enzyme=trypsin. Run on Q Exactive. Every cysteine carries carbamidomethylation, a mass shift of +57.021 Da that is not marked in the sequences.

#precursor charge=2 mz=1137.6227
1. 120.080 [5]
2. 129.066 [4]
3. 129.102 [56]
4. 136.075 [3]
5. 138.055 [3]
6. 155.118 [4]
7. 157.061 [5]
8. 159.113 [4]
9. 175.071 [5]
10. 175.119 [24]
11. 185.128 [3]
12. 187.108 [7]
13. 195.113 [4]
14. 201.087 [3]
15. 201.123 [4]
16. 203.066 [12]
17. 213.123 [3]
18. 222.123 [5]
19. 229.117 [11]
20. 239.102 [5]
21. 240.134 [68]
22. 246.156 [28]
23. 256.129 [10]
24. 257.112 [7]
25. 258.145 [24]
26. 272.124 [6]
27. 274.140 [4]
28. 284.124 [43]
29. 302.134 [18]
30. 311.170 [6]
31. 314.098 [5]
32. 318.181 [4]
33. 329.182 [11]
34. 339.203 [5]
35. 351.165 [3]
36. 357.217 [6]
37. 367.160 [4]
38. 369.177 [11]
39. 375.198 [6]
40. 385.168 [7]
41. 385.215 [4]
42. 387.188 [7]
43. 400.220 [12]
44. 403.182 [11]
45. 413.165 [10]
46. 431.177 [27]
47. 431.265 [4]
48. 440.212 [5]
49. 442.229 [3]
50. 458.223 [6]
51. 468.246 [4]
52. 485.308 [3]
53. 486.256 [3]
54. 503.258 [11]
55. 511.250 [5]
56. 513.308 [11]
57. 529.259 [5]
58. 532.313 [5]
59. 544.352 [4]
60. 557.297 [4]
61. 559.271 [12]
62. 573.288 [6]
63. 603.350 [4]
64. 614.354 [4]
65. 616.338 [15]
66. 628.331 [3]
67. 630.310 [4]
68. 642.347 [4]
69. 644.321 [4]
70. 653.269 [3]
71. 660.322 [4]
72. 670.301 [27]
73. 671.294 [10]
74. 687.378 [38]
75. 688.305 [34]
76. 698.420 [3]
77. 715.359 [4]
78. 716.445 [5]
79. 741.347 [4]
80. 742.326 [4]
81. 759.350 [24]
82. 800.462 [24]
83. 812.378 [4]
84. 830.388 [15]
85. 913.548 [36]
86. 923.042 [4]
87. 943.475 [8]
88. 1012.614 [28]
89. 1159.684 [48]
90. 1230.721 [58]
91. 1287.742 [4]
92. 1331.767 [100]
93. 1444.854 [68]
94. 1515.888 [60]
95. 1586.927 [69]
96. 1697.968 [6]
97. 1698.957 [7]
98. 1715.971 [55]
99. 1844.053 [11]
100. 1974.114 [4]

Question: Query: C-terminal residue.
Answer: Arginine [R].

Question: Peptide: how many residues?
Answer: Length: 21 residues.

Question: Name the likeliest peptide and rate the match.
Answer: N(deam)SVEKEAALTAFVLIALQEAR
Confidence: almost certain

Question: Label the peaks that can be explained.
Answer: 1331.77: y12, 1586.93: y15, 240.13: internal-EK-H2O, 1444.85: y13, 1515.89: y14, 1230.72: y11, 1715.97: y16, 1159.68: y10, 284.12: b3-H2O, 687.38: y6, 913.55: y8, 246.16: y2, 1012.61: y9, 431.18: b4, 670.30: b6-H2O, 175.12: y1, 258.15: internal-EK, 759.35: b7, 800.46: y7, 302.13: b3, 616.34: y5, 830.39: b8, 400.22: internal-KEAA, 559.27: b5, 203.07: b2, 229.12: internal-VE, 369.18: internal-EKE-H2O, 1844.05: y17, 329.18: internal-KEA, 503.26: y4, 403.18: a4, 413.17: b4-H2O, 671.29: b6-NH3, 943.48: b9, 387.19: internal-EKE, 187.11: internal-SV, 272.12: internal-EAA, 375.20: y3, 311.17: internal-KEA-H2O, 1697.97: y16-H2O, 458.22: internal-EKEA, 175.07: a2, 120.08: Imm-F, 812.38: b8-H2O, 741.35: b7-H2O, 201.12: internal-VE-CO, 318.18: internal-AFV, 742.33: b7-NH3, 159.11: internal-SV-CO, 274.14: a3, 431.27: internal-AFVL, 486.26: internal-VEKE, 201.09: internal-EA, 442.23: internal-ALQE, 185.13: internal-AL

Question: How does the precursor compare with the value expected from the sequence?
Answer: A theoretical m/z of 1137.6206 puts the error at +1.8 ppm.

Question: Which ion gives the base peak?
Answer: m/z 1331.767: y12, the last 12 residues (TAFVLIALQEAR), charge 1+.

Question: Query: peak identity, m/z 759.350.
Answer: The peak at m/z 759.350 is the ion b7, which here means the first 7 residues (NSVEKEA), charge 1+.